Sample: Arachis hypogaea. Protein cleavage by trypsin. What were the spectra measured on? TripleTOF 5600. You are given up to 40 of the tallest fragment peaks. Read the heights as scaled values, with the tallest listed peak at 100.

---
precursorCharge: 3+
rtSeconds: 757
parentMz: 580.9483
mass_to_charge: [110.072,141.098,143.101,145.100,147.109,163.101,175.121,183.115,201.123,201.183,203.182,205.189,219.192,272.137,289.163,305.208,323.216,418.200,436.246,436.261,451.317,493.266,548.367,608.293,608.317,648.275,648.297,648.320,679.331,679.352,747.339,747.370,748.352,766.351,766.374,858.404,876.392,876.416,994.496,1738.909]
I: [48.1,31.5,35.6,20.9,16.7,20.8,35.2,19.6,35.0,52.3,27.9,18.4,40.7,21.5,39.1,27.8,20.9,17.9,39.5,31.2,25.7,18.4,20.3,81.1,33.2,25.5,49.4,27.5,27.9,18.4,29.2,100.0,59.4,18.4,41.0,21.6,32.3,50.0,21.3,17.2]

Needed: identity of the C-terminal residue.
R (arginine).

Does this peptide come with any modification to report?
The answer is yes: an iTRAQ 8-plex tag on the N-terminus.

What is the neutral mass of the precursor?
The calculation (m/z − 1.00728) × 3 returns 1739.823 Da.

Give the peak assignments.
175.121 y(1)
183.115 internal VT-H2O
201.123 internal VT
272.137 y(2)-NH3
289.163 y(2)
418.200 y(3)
436.246 b(1)
493.266 b(2)
608.293 b(3)
648.297 y(5)
679.331 b(4)
747.370 y(6)
748.352 b(5)-H2O
766.374 b(5)
858.404 y(7)-H2O
876.416 y(7)
994.496 b(7)

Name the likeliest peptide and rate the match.
[iTRAQ8plex]-MGDASVEVTEENR
Match probability: 99%
Alternatives: none found

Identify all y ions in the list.
y1, y2, y3, y5, y6 and y7.

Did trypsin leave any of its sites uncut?
Zero missed sites.